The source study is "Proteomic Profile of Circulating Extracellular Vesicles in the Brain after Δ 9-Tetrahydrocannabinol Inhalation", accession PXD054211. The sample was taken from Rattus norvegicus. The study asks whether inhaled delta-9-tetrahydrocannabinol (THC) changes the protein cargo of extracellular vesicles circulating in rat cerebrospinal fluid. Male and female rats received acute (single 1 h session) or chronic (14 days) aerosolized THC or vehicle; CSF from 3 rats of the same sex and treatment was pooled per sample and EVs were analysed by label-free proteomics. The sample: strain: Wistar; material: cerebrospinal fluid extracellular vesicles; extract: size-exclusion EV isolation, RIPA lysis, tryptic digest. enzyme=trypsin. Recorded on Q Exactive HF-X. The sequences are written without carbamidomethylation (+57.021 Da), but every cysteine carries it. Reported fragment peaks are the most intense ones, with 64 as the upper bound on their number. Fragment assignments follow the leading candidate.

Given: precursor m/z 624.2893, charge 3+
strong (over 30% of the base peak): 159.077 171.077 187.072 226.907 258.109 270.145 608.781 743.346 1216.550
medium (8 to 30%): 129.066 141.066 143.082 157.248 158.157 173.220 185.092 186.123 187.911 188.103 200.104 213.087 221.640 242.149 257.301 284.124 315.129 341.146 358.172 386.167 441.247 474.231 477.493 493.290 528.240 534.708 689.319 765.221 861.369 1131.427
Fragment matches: y4 at 474.231; y7 +SGA at 689.319; y9 +GD at 861.369; y13 at 1216.550; y13 2+ at 608.781; y16 2+ +P[Oxidation]GV at 743.346; b2 +GE at 187.072; b3 +A at 258.109; b4 +G at 315.129; b5 +A at 386.167; y5-NH3 at 528.240; a2 at 159.077; a5 at 358.172; int(AG) at 129.066; int(P[Oxidation]G-CO) at 143.082; int(P[Oxidation]G) at 171.077; int(AP[Oxidation]) at 185.092; int(GK) at 186.123; int(AGA) at 200.104; int(P[Oxidation]GV) at 270.145
Top candidate: GEAGAP[Oxidation]GVP[Oxidation]GGKGDSGAP[Oxidation]GER
Probability correct: 0.40
Competing matches: something else 0.60
Measured neutral mass: 1869.846 Da